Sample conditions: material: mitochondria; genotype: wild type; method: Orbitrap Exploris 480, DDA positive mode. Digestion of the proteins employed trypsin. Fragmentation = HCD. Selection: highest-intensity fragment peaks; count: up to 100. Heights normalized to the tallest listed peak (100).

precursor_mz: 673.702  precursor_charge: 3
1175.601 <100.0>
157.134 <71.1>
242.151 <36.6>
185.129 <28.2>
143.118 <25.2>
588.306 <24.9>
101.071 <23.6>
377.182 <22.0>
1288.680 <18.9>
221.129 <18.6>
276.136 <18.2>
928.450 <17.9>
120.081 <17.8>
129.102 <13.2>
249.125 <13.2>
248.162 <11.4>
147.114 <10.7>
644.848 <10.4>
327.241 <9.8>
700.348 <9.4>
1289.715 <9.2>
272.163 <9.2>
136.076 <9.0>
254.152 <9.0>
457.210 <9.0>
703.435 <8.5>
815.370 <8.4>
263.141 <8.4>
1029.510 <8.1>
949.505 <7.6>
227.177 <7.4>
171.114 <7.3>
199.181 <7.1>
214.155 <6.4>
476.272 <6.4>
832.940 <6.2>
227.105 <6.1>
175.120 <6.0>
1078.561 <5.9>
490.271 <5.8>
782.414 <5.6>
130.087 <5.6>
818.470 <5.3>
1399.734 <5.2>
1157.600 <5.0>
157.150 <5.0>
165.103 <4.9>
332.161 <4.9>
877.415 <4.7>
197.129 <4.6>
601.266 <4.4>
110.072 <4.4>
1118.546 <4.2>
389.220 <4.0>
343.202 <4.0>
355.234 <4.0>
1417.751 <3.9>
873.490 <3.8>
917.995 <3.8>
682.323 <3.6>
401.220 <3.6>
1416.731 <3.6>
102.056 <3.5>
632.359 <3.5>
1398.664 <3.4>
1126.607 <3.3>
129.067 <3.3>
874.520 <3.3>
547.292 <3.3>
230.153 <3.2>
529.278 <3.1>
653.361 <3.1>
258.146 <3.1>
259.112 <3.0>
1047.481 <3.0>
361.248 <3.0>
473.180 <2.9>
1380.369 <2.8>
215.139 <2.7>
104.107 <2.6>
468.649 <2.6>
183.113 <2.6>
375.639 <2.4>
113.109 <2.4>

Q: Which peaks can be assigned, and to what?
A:
| m/z | ion |
|---|---|
| 147.114 | y1+ |
| 248.162 | y2+ |
| 361.248 | y3+ |
| 476.272 | y4+ |
| 703.435 | y6+ |
| 818.470 | y7+ |
| 949.505 | y8+ |
| 1078.561 | y9+ |
| 1175.601 | y10+ |
| 588.306 | y10++ |
| 1288.680 | y11+ |
| 644.848 | y11++ |
| 1416.731 | y12+ |
| 782.414 | y13++ |
| 832.940 | y14++ |
| 917.995 | y16++ |
| 185.129 | b2+ |
| 242.151 | b3+ |
| 355.234 | b4+ |
| 129.102 | y1-H2O+ |
| 130.087 | y1-NH3+ |
| 230.153 | y2-H2O+ |
| 401.220 | y7-NH3++ |
| 1157.600 | y10-H2O+ |
| 1399.734 | y12-NH3+ |
| 157.134 | a2+ |
| 214.155 | a3+ |
| 327.241 | a4+ |
| 143.118 | internal LG-CO |
| 171.114 | internal LG |
| 197.129 | internal IT-H2O |
| 215.139 | internal IT |
| 221.129 | internal TF-CO |
| 227.105 | internal PE |
| 249.125 | internal TF |
| 254.152 | internal GIT-H2O |
| 272.163 | internal GIT |
| 276.136 | internal FQ |
| 343.202 | internal DKV |
| 377.182 | internal TFQ |
| 389.220 | internal FQL |
| 490.271 | internal ITFQ |
| 601.266 | internal PEMDK |
| 101.071 | imm(Q) |
| 102.056 | imm(E) |
| 120.081 | imm(F) |

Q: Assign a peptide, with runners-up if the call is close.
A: ALGITFQLPEMDKVDITK, secure, 99%

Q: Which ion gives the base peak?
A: That's y10+ at m/z 1175.601, in other words the last 10 residues (PEMDKVDITK), charge 1+.